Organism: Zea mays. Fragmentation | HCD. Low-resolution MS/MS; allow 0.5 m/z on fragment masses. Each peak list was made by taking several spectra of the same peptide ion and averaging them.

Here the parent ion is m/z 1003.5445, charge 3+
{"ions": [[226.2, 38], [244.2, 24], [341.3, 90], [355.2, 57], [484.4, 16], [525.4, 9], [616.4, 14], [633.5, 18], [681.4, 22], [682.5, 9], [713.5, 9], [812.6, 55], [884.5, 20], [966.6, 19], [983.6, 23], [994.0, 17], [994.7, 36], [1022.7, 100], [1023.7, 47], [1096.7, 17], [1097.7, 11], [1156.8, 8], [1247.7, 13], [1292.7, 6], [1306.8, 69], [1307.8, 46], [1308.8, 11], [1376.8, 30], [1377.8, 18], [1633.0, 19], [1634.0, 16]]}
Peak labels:
244.2,y2 +PK
341.3,y3 +P
525.4,y5 +AL
884.5,y8 +DED
983.6,y9 +V
1096.7,y10 +L
1306.8,y12 +PL
1633.0,y15 +PTQ
994.0,y18(2+) +PQE
616.4,b6
713.5,b7 +P
812.6,b8 +V
1022.7,b10 +PI
1247.7,b12 +PQ
1376.8,b13 +E
226.2,y2-H2O
966.6,y9-NH3
1023.7,b10 13C
1097.7,y10 13C
1307.8,y12 13C
1377.8,b13 13C
1634.0,y15 13C
Rank 1: KLSEASPVPIPQEPTQPLLVDEDALPPK
Posterior probability: 0.90
Modifications: none | Calculated mass: 3007.6118 Da | Matched intensity: 79%